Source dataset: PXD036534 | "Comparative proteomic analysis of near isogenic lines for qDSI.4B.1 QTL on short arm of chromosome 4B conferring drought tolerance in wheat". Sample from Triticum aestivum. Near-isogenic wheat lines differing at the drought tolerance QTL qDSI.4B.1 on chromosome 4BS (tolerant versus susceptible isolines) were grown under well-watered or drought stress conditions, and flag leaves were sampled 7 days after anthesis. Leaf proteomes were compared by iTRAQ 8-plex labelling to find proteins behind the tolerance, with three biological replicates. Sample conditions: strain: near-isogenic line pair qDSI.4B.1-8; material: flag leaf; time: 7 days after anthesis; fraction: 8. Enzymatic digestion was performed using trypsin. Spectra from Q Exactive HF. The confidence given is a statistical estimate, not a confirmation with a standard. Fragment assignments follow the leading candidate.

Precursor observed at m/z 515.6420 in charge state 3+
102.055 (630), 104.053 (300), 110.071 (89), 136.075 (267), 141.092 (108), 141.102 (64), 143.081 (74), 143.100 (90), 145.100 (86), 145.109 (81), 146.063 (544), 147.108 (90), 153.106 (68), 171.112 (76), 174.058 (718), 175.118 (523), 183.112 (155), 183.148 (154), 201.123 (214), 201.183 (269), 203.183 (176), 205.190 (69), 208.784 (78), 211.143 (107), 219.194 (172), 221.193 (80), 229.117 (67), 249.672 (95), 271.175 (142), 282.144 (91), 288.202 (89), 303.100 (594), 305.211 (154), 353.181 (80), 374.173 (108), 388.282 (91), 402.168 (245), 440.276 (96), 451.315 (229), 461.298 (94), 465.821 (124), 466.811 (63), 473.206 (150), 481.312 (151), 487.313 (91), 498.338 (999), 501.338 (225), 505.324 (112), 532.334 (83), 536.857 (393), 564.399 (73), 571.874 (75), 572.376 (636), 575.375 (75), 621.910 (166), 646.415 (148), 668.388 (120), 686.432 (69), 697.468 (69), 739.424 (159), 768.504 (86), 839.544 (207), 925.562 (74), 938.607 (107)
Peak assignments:
102.055,immonium E
104.053,immonium M
143.081,internal-AA
146.063,a1
171.112,internal-VA
174.058,b1
175.118,y1
183.148,internal-PI-CO
201.123,internal-EV-CO
211.143,internal-PI
229.117,internal-EV
249.672,y4++
271.175,y2-NH3
288.202,y2
303.100,b2
305.211,whole tag
374.173,a3
402.168,b3
465.821,y5++
473.206,b4
481.312,y4-NH3
498.338,y4
501.338,y6++
536.857,y7++
572.376,y8++
575.375,internal-AAK[iTRAQ8plex]
621.910,y9++
646.415,internal-AAAK[iTRAQ8plex]
686.432,y10++
Best match: [Acetyl]-MEVAAAK[iTRAQ8plex]PILR
Probability: 0.99
Modified residues: acetylation on the N-terminus and an iTRAQ 8-plex tag on K7 | Error: -1.4 ppm | Explained intensity: 67% | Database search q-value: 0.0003 | Residues whose order the peaks leave open: P8-I9